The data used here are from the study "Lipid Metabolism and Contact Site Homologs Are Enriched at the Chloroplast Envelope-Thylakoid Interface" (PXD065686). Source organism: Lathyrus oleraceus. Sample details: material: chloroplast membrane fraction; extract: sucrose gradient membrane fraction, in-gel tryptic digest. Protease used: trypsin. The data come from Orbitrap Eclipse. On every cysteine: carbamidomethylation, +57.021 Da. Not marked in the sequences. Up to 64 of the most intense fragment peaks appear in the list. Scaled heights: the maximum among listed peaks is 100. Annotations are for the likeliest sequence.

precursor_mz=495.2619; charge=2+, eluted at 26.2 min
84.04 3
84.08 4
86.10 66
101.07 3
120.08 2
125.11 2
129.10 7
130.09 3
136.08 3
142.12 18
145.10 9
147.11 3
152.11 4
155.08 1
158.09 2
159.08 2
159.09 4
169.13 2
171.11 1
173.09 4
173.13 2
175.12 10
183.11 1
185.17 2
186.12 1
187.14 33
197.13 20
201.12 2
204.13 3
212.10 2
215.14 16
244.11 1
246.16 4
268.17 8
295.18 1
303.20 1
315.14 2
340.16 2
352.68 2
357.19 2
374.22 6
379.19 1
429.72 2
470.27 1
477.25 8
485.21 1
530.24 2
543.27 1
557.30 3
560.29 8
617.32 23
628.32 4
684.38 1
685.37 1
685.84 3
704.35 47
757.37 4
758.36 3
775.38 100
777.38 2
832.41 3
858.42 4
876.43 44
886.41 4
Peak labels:
175.12	y1 +R
246.16	y2 +A
374.22	y3 +Q
560.29	y4 +W
617.32	y5 +G
704.35	y6 +S
352.68	y6²⁺
775.38	y7 +A
876.43	y8 +T
215.14	b2 +IT
158.09	y1-NH3
357.19	y3-NH3
543.27	y4-NH3
757.37	y7-H2O
758.36	y7-NH3
379.19	y7-H2O²⁺
858.42	y8-H2O
429.72	y8-H2O²⁺
197.13	b2-H2O
268.17	b3-H2O
187.14	a2
145.10	internal TA-CO
155.08	internal TA-H2O
159.08	internal AS
173.09	internal TA
244.11	internal GW
315.14	internal WQ
84.04	imm. Q-NH3
86.10	imm. L/I
101.07	imm. Q
159.09	imm. W
Ranked matches:
1. ITASGWQAR: 0.99
Mods: none
Formula: C43H68N14O13
Mass error: +0.2 ppm
Matched intensity: 81%
Backbone bonds with an ion: 8 of 8
Protein match: Peptide deformylase (KIW84_077053, A0A9D4VZQ5)
Residues: 210-218
Measured neutral mass: 988.509 Da
Order not shown by the fragments: none